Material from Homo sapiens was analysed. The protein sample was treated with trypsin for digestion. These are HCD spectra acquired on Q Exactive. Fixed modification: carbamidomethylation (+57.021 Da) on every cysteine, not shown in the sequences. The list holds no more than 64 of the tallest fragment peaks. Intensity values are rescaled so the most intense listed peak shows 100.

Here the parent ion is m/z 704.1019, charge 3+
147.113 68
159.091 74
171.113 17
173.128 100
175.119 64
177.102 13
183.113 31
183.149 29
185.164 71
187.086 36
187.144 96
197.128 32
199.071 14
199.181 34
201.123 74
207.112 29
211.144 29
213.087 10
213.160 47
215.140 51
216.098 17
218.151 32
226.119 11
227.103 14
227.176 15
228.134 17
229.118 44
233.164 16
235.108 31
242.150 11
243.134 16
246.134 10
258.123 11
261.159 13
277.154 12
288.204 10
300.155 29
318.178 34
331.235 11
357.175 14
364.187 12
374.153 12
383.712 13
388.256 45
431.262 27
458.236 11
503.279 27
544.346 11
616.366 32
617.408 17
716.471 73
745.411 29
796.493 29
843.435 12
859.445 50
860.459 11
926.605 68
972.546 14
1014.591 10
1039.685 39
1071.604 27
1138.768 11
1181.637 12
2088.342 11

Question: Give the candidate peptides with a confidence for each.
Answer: KYILVVPLIVINELDGLAK - confident

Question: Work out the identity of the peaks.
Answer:
m/z 147.113: y1
m/z 201.123: y2-17
m/z 218.151: y2
m/z 242.150: internal GLA
m/z 331.235: y3
m/z 357.175: internal INE
m/z 388.256: y4
m/z 503.279: y5
m/z 616.366: y6
m/z 617.408: b5
m/z 716.471: b6
m/z 745.411: y7
m/z 796.493: b7-17
m/z 859.445: y8
m/z 926.605: b8
m/z 972.546: y9
m/z 1039.685: b9
m/z 1071.604: y10
m/z 1138.768: b10

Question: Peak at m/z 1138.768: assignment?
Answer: At m/z 1138.768: b10, corresponding to the first 10 residues (KYILVVPLIV), charge 1+.

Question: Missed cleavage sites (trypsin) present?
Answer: missed=1; after K1.

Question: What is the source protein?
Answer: Telomerase-binding protein EST1A (SMG6, Q86US8), residues 1270 to 1288.

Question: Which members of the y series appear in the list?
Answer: y1, y2, y3, y4, y5, y6, y7, y8, y9 and y10.